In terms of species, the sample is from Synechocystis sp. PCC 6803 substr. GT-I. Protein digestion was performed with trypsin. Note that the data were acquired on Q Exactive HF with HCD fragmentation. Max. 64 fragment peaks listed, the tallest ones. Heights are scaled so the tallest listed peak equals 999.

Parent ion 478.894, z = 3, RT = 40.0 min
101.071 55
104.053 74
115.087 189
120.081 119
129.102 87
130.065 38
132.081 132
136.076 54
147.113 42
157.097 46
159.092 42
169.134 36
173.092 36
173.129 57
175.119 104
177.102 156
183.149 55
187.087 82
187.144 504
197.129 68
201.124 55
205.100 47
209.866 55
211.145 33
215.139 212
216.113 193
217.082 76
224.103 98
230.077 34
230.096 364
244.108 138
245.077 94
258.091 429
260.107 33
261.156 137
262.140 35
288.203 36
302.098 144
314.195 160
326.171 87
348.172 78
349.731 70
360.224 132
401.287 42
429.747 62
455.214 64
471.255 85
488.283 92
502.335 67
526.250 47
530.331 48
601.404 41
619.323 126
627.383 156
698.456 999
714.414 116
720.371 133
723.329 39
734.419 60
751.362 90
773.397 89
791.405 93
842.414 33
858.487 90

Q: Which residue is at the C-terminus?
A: K, lysine.

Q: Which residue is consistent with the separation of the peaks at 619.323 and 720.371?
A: The peaks are 101.048 apart, matching threonine (T) with residue mass 101.048.

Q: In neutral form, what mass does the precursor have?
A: A neutral mass of 1433.660 Da follows from (m/z − 1.00728) × 3.

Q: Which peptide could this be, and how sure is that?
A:
1) GWDEGVATMQVGGK, probability 99%

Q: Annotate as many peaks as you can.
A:
147.113,y1
261.156,y3
360.224,y4
488.283,y5
619.323,y6
720.371,y7
791.405,y8
244.108,b2
129.102,y1-H2O
471.255,y5-NH3
773.397,y8-H2O
216.113,a2
101.071,imm Q
104.053,imm M
159.092,imm W
Probable second peptide in the scan: ELSPELLR, charge 2, m/z 478.77; its peaks: y1 175.119, y2 288.203, y3 401.287, y4 530.331, y5 627.383, y6 714.414